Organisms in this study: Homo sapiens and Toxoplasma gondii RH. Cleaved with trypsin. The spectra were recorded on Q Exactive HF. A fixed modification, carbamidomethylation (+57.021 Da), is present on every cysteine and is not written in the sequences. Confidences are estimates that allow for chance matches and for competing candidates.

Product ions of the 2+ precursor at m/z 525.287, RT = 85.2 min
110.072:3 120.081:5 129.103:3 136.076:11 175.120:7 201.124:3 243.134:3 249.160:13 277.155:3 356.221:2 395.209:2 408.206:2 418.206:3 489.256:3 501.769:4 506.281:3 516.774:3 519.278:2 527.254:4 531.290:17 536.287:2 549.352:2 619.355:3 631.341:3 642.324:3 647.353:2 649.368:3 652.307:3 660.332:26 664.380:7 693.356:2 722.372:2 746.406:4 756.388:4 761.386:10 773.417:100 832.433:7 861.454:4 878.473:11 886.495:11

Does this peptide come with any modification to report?
Negative.

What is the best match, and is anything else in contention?
YILELQDR
Conf.: 99%

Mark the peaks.
y1 +R at 175.120; y3 +QD at 418.206; y4 +L at 531.290; y5 +E at 660.332; y6 +L at 773.417; y7 +I at 886.495; b2 +YI at 277.155; b4 +LE at 519.278; y5-18 at 642.324; y6-17 at 756.388; a2 at 249.160; precursor-17^2 at 516.774; int(LE) at 243.134; int(ILE) at 356.221; imm(Y) at 136.076

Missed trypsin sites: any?
The peptide contains none.

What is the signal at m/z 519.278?
Peak at m/z 519.278, assigned b4: the first 4 residues (YILE), charge 1+.

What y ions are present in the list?
y1, y3, y4, y5, y6 and y7.